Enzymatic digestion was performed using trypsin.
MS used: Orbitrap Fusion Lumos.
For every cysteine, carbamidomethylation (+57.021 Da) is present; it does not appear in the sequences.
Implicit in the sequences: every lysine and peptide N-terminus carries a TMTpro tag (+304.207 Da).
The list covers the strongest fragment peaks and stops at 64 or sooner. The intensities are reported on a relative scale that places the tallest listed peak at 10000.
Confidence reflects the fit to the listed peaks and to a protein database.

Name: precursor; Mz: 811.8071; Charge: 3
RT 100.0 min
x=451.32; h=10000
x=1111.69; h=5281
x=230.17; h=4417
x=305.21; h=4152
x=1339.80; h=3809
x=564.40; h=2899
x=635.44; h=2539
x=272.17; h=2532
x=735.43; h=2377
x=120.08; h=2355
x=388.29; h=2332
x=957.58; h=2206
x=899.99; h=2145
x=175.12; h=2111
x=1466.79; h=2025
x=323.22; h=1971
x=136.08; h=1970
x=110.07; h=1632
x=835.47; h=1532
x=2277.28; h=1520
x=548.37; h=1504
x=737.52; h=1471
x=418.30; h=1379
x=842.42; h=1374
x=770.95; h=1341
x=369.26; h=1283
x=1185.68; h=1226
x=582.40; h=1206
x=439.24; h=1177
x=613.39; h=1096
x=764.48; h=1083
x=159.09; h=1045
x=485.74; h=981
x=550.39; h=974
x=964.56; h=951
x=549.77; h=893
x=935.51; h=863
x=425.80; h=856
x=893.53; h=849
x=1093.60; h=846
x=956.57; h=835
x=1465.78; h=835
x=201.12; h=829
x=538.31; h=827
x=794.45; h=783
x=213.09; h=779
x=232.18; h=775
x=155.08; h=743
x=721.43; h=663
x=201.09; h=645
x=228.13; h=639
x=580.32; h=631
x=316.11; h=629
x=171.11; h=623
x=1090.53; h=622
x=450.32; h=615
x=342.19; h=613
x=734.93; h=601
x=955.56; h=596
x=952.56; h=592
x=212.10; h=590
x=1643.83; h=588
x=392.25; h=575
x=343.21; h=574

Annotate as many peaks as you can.
y1 +K = 451.32 | y2 +I = 564.40 | y3 +A = 635.44 | y4 +E = 764.48 | y5 +E = 893.53 | y6 +A = 964.56 | y7 +E = 1093.60 | b1 +K = 737.52 | b1²⁺ = 369.26 | b2²⁺ +I = 425.80 | b5²⁺ +FDI = 613.39 | b7²⁺ +DE = 735.43 | b8²⁺ +A = 770.95 | b9²⁺ +E = 835.47 | b10²⁺ +E = 899.99 | b11²⁺ +A = 935.51 | y7-H2O²⁺ = 538.31 | int. DEA = 316.11 | imm F = 120.08 | cleaved tag = 305.21

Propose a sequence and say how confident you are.
KIFDIDEAEEAIK, probability 99%

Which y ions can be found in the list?
y1, y2, y3, y4, y5, y6 and y7.

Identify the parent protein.
Eukaryotic translation initiation factor 2 subunit 2 (Eif2s2, Q99L45), residues 87 to 99.